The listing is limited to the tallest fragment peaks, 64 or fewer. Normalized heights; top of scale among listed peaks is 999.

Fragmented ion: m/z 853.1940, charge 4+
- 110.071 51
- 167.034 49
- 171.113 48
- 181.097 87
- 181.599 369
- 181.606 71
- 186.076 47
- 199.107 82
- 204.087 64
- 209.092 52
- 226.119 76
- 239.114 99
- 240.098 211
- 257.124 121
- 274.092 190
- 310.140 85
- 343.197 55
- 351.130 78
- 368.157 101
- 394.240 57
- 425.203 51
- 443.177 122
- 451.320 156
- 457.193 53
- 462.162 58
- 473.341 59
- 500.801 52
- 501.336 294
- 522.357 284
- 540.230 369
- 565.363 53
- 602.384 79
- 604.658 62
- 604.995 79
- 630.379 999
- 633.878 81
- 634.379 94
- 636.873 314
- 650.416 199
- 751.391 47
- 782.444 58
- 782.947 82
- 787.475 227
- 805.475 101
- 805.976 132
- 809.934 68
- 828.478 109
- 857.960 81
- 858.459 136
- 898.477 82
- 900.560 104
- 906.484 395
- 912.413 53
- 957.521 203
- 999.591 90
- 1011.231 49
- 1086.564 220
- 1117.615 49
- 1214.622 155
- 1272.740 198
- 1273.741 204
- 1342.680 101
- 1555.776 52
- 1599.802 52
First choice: (+304.21)-PVEPTEEQQQQPPTEDPQFLHQAK(+304.21), probability 99%
Mods: a TMTpro tag on the N-terminus and a TMTpro tag on K24
Molecular formula: C138[13C]14H235N35[15N]4O49
Mass error: +0.6 ppm
Bonds covered: 15 of 23
Protein: Synapse-associated protein 1 (Syap1, Q9D5V6)
Position in protein: 46-69
Protein's organism: Mus musculus
Precursor neutral mass: 3408.747 Da
Order not shown by the fragments: P1-V2, P4-T5, P13-D16, P17-F19
Marked peaks:
- 110.071 51 "imm. H"
- 167.034 49 "?"
- 171.113 48 "PT-CO internal"
- 181.097 87 "PT-H2O internal"
- 181.599 369 "?"
- 181.606 71 "?"
- 186.076 47 "?"
- 199.107 82 "PT internal"
- 204.087 64 "?"
- 209.092 52 "?"
- 226.119 76 "QP internal"
- 239.114 99 "?"
- 240.098 211 "?"
- 257.124 121 "QQ internal"
- 274.092 190 "?"
- 310.140 85 "?"
- 343.197 55 "?"
- 351.130 78 "?"
- 368.157 101 "?"
- 394.240 57 "y4 2+"
- 425.203 51 "PPTE internal"
- 443.177 122 "PTED internal"
- 451.320 156 "y1"
- 457.193 53 "EPTE internal"
- 462.162 58 "?"
- 473.341 59 "a2"
- 500.801 52 "?"
- 501.336 294 "b2"
- 522.357 284 "y2"
- 540.230 369 "PPTED internal"
- 565.363 53 "?"
- 602.384 79 "a3"
- 604.658 62 "y13 3+"
- 604.995 79 "y13 3+ isotope"
- 630.379 999 "b3"
- 633.878 81 "?"
- 634.379 94 "?"
- 636.873 314 "y8 2+"
- 650.416 199 "y3"
- 751.391 47 "PQFLHQ internal"
- 782.444 58 "?"
- 782.947 82 "?"
- 787.475 227 "y4"
- 805.475 101 "?"
- 805.976 132 "?"
- 809.934 68 "?"
- 828.478 109 "b5"
- 857.960 81 "y12 2+"
- 858.459 136 "y12 2+ isotope"
- 898.477 82 "?"
- 900.560 104 "y5"
- 906.484 395 "y13 2+"
- 912.413 53 "?"
- 957.521 203 "b6"
- 999.591 90 "?"
- 1011.231 49 "?"
- 1086.564 220 "b7"
- 1117.615 49 "?"
- 1214.622 155 "b8"
- 1272.740 198 "y8"
- 1273.741 204 "y8 isotope"
- 1342.680 101 "b9"
- 1555.776 52 "?"
- 1599.802 52 "?"

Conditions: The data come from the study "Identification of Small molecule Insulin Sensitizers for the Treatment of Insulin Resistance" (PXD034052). The sample was taken from Mus musculus. Experimental condition: multiplex: pooled TMTpro-16plex channels of mixed experimental conditions. The digesting enzyme was trypsin. Acquisition details: instrument Orbitrap Eclipse, fragmentation HCD.